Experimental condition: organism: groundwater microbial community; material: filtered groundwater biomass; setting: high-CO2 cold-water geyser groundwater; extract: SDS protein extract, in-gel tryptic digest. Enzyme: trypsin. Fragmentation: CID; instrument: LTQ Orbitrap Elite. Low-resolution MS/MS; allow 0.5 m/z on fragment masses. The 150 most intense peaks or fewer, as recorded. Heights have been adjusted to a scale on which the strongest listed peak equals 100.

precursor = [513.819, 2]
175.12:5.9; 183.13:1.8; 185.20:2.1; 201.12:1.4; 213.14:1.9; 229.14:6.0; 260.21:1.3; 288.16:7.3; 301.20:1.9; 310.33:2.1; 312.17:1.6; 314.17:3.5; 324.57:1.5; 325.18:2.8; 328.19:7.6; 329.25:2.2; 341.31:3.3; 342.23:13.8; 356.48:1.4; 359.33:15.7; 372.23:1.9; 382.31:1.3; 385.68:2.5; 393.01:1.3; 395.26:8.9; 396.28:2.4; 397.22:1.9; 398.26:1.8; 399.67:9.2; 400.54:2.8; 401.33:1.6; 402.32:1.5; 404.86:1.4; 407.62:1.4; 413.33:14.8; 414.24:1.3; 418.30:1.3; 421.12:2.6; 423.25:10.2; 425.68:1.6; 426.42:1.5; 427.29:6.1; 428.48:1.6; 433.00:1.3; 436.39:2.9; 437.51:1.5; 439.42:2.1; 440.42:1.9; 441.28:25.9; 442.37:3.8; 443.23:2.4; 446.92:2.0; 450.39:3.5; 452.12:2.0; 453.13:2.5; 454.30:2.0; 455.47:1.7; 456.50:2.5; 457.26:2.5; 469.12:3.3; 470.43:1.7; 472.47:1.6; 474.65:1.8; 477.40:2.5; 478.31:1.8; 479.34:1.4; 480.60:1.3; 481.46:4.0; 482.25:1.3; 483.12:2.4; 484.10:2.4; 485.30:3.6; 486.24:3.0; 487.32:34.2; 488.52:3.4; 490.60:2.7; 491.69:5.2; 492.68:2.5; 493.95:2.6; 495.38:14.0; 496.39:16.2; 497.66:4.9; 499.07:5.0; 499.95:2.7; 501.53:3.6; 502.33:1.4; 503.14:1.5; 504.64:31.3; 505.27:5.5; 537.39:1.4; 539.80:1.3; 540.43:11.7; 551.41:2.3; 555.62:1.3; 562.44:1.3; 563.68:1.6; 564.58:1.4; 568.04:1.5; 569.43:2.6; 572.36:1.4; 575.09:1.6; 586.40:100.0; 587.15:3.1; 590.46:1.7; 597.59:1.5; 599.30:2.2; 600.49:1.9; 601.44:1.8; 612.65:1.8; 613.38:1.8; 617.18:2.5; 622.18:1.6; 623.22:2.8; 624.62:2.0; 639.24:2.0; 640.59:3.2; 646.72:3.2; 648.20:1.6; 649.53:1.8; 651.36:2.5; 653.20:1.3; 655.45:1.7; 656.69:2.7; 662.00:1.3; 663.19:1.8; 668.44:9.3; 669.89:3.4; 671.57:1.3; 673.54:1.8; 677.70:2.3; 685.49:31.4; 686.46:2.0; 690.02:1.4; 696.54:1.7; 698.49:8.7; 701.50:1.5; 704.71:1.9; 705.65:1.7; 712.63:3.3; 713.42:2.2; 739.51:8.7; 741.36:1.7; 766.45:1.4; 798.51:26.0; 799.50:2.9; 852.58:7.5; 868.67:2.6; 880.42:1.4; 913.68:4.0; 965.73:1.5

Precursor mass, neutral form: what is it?
It is 1025.623 Da, since (m/z − 1.00728) × 2 gives that value.

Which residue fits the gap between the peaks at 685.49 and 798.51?
The residue matching the gap of 113.02 is leucine or isoleucine (L/I), residue mass 113.08.

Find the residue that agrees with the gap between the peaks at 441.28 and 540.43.
Observed difference: 99.15. Matching residue: valine (V). Residue mass: 99.07.

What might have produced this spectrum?
LDLVVQALR, 99%

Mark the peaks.
  586.40 y5
  487.32 y4
  685.49 y6
  504.64 prec-H2O²⁺
  798.51 y7
  441.28 b4
  359.33 y3
  413.33 a4
  342.23 b3
  540.43 b5
  423.25 b4-H2O
  668.44 b6
  399.67 y7²⁺
  739.51 b7
  852.58 b8
  288.16 y2
  229.14 b2
  175.12 y1
  442.37 b4+i
  314.17 a3
  488.52 y4+i
  799.50 y7+i
  651.36 b6-NH3
  686.46 y6+i